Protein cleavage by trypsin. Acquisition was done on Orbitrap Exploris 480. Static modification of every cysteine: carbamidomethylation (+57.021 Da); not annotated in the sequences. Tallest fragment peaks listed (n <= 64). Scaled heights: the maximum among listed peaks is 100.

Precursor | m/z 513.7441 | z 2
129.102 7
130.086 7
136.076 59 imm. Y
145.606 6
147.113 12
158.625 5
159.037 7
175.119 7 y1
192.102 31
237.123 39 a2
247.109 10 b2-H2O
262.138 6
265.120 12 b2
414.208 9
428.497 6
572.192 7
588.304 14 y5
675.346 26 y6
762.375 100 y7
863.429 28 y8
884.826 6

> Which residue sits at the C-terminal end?
Arginine [R].

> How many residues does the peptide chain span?
9 amino acid residues.

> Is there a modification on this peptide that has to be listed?
No modifications to list.

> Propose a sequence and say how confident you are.
YTSSGENIR
Probability correct: 99%
Other possibilities: nothing close

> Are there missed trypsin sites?
None.

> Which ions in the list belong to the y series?
y1, y5, y6, y7 and y8.

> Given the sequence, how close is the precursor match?
From the calculated m/z, 513.7462, an error of -4.0 ppm follows.

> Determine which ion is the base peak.
You are looking at y7 at m/z 762.375, which corresponds to the last 7 residues (SSGENIR), charge 1+.